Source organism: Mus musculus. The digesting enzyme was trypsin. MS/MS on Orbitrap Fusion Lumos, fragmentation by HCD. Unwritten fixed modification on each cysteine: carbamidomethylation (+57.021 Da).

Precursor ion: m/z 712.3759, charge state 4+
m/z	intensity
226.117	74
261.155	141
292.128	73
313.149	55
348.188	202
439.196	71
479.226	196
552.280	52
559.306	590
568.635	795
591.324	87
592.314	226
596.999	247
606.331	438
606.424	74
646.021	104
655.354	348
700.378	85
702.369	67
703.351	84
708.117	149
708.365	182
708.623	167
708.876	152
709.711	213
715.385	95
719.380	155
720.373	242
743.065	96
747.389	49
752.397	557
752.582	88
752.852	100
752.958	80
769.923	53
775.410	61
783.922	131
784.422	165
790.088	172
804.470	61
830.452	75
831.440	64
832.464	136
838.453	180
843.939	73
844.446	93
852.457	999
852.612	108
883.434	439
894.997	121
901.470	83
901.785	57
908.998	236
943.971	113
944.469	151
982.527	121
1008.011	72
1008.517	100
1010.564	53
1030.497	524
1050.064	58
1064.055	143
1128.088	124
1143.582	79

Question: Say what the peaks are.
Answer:
* 261.155 = y2
* 292.128 = internal YQ
* 348.188 = y3
* 439.196 = internal FYQ
* 479.226 = y4
* 552.280 = internal IFYQ
* 568.635 = b14(3+)
* 591.324 = b5
* 592.314 = y5
* 606.331 = b15(3+)
* 655.354 = b16(3+)
* 702.369 = b6-NH3
* 703.351 = y6-NH3
* 708.117 = prec-NH3(4+)
* 708.365 = prec-NH3(4+) isotope
* 708.623 = prec-NH3(4+) 2nd isotope
* 708.876 = prec-NH3(4+) 3rd isotope
* 709.711 = b17(3+)
* 719.380 = b6
* 720.373 = y6
* 752.397 = b18(3+)
* 775.410 = b13-NH3(2+)
* 783.922 = b13(2+)
* 784.422 = b13(2+) isotope
* 790.088 = b19(3+)
* 804.470 = a7
* 832.464 = b7
* 843.939 = y13(2+)
* 844.446 = y13(2+) isotope
* 852.457 = b14(2+)
* 883.434 = y7
* 908.998 = b15(2+)
* 943.971 = y15(2+)
* 944.469 = y15(2+) isotope
* 982.527 = b16(2+)
* 1008.011 = y16(2+)
* 1008.517 = y16(2+) isotope
* 1030.497 = y8
* 1064.055 = b17(2+)
* 1128.088 = b18(2+)
* 1143.582 = y9

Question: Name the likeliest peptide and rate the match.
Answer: SRVTFQLKAERSYHIFYQIMSNK (0.99)

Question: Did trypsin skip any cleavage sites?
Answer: Cleavage was missed after R2, K8 and R11, for a total of 3.